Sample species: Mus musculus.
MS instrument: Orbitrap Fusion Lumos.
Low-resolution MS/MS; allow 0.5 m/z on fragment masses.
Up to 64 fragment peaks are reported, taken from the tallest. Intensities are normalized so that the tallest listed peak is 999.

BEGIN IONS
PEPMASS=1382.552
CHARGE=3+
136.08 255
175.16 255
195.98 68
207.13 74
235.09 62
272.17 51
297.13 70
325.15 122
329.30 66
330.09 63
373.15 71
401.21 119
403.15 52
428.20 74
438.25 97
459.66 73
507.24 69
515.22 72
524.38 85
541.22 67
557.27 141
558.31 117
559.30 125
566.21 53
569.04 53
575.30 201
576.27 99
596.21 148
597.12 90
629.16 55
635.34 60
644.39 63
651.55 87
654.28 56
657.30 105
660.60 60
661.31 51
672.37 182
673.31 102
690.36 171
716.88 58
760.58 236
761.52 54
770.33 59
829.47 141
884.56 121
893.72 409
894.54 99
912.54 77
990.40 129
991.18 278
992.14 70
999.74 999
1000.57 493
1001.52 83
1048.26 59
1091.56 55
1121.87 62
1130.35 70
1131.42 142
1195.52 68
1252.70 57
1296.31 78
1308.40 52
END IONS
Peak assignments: none made
Top hit: no reliable match
Precursor neutral mass: 4144.634 Da